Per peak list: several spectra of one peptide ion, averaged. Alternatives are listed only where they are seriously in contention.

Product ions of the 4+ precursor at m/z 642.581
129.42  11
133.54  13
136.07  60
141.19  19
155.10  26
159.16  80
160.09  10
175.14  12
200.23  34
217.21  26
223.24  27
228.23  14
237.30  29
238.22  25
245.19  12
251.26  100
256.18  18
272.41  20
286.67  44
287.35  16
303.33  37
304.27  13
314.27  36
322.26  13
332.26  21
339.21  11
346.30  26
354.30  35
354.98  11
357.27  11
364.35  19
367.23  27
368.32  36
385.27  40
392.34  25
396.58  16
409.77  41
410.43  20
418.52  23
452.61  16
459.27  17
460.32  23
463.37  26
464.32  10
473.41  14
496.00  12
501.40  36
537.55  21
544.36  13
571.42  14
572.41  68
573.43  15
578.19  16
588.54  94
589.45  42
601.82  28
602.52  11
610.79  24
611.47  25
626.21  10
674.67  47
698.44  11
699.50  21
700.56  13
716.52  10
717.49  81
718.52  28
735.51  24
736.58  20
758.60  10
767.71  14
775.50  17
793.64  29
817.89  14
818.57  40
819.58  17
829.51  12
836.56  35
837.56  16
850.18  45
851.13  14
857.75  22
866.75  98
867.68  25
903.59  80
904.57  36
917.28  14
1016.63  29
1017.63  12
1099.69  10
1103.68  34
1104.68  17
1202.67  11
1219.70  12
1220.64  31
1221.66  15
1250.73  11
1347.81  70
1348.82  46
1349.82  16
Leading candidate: HILHAYTPGTEPFSLWEGLDRK - almost certain, 99%
Modifications: none; Theoretical neutral mass: 2566.2969 Da; Explained intensity: 53%; Order taken from the database: H1-I2, P8-G9, T10-E11, G18-D20, R21-K22
What each peak is:
* 303.33 = y2 +RK
* 588.54 = y5 +GLD
* 717.49 = y6 +E
* 903.59 = y7 +W
* 1016.63 = y8 +L
* 1103.68 = y9 +S
* 1250.73 = y10 +F
* 1347.81 = y11 +P
* 674.67 = y11++
* 866.75 = y15++
* 251.26 = b2 +HI
* 364.35 = b3 +L
* 501.40 = b4 +H
* 572.41 = b5 +A
* 735.51 = b6 +Y
* 368.32 = b6++
* 836.56 = b7 +T
* 496.00 = b9++ +PG
* 1220.64 = b11 +TE
* 571.42 = y5-NH3
* 699.50 = y6-H2O
* 346.30 = b3-H2O
* 223.24 = a2
* 473.41 = a4
* 917.28 = y16++ or b16-H2O++
* 136.07 = immonium Y
* 159.16 = immonium W
* 573.43 = b5 13C
* 589.45 = y5 13C
* 700.56 = y6-H2O 13C
* 718.52 = y6 13C
* 837.56 = b7 13C
* 904.57 = y7 13C
* 1017.63 = y8 13C
* 1104.68 = y9 13C
* 1221.66 = b11 13C
* 1348.82 = y11 13C

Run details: Organism(s): Zea mays. The spectra were recorded with HCD fragmentation. Fragments were measured at unit resolution, so match them within 0.5 m/z.